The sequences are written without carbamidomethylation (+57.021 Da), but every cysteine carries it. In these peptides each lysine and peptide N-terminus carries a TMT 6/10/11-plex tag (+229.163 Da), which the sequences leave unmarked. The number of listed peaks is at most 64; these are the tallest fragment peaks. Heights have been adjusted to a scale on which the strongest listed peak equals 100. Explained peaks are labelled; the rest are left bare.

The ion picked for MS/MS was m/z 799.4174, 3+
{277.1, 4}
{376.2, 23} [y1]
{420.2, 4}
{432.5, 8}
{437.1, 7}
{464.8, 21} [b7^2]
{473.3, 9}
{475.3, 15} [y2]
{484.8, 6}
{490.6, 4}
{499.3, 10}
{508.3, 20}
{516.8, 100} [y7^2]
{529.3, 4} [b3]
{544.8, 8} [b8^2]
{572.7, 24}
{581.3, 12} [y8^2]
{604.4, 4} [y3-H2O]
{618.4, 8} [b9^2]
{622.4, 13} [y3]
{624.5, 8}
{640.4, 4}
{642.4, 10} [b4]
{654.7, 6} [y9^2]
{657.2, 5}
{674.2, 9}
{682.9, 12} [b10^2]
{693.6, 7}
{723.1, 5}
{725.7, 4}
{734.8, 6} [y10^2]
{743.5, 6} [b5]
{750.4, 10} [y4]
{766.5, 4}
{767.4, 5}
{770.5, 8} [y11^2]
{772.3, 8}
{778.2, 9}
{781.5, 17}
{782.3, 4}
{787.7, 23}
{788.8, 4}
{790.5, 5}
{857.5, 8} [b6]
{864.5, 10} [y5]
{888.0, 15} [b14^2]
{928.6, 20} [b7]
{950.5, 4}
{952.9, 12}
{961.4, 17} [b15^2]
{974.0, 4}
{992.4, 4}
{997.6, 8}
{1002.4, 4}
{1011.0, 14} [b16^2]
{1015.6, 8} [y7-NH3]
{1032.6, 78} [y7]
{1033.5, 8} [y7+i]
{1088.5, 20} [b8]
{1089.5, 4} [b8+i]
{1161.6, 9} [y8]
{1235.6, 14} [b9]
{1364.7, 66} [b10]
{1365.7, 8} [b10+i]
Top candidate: VAEITNACFEPANQM[+15.9949]VK
Certainty: confident
Not ruled out: none
PTMs: oxidation on M15
Elemental formula: C98[13C]8H172N24[15N]2O32S2
Share of listed intensity explained: 69%
Backbone bonds with an ion: 13 of 16
Measured neutral mass: 2395.230 Da
Order not shown by the fragments: V1-E3, P11-A12

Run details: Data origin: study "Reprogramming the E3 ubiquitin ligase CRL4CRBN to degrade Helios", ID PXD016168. Taxonomy: Homo sapiens. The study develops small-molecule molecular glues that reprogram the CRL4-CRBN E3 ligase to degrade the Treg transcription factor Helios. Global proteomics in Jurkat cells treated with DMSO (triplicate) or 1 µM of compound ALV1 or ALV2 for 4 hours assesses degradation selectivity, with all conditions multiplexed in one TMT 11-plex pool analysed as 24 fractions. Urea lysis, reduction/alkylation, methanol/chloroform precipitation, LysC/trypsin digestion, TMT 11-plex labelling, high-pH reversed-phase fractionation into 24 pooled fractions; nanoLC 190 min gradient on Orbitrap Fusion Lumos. Experimental condition: run type: fraction series; strain: Jurkat; material: cells; health: T-cell acute lymphoblastic leukemia cell line; time: 4 hours; tmt channels: vehicle (DMSO) x3, ALV1 1 µM, ALV2 1 µM; fraction: 3. For digestion, trypsin was used. Setup: Orbitrap Fusion Lumos, CID. The fragment scans are low resolution (about ±0.5 m/z).